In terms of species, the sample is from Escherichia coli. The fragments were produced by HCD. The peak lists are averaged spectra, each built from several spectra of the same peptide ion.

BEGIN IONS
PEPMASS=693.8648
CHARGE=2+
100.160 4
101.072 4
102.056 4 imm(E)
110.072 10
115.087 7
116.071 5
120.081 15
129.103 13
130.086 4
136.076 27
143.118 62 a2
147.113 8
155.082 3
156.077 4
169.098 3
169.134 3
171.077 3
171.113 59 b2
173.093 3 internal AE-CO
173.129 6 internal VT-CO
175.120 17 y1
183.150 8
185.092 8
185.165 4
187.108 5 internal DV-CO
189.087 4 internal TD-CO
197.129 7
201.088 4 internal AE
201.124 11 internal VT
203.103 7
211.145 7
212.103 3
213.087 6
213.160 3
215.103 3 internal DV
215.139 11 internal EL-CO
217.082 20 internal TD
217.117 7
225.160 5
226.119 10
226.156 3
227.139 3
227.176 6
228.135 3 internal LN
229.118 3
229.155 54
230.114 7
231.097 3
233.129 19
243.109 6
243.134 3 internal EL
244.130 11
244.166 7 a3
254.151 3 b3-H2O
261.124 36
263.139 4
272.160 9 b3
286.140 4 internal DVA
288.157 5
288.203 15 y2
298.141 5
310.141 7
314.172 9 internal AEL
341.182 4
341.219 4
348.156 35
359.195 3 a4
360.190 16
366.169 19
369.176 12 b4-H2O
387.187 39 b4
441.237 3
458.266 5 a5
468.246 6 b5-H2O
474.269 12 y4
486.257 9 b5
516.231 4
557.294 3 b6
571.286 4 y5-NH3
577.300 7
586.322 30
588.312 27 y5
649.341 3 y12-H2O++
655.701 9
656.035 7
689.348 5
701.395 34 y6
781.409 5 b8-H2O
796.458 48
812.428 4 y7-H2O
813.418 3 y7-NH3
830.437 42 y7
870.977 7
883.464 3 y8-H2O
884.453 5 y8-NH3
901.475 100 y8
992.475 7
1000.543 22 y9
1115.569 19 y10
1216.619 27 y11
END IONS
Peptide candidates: {"AVTDVAELNGELR": "confident, 99%"}
Mods: none | Monoisotopic mass: 1385.7151 Da | Explained intensity: 54% | Cleavages seen: 10 of 12 | From protein: Ferric enterobactin transport protein FepE (fepE, P26266) | Residues the ladder does not order: A1-V2, G10-E11